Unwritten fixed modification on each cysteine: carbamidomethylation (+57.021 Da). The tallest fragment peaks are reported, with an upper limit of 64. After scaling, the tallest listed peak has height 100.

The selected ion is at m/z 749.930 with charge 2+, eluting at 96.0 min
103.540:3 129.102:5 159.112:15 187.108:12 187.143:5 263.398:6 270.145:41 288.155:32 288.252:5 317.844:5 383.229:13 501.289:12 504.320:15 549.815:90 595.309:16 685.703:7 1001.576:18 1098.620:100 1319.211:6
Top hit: SVTLPPSEALPFLK
ID confidence: 0.90
Explained intensity: 91%
Bond coverage: 5 of 13
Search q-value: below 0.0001
Neutral mass: 1497.845 Da
Residues the ladder does not order: S1-V2, P6-L10, P11-K14
Annotated peaks: y1-H2O 129.102, a2 159.112, b2 187.108, b3-H2O 270.145, b3 288.155, b4-H2O 383.229, y9 2+ 501.289, y4 504.320, y10 2+ 549.815, int. PPSEAL 595.309, y9 1001.576, y10 1098.620

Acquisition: Sample from Lathyrus oleraceus. The sample: material: chloroplast membrane fraction; extract: sucrose gradient membrane fraction, in-gel tryptic digest. Protease: trypsin. Recorded on Orbitrap Eclipse.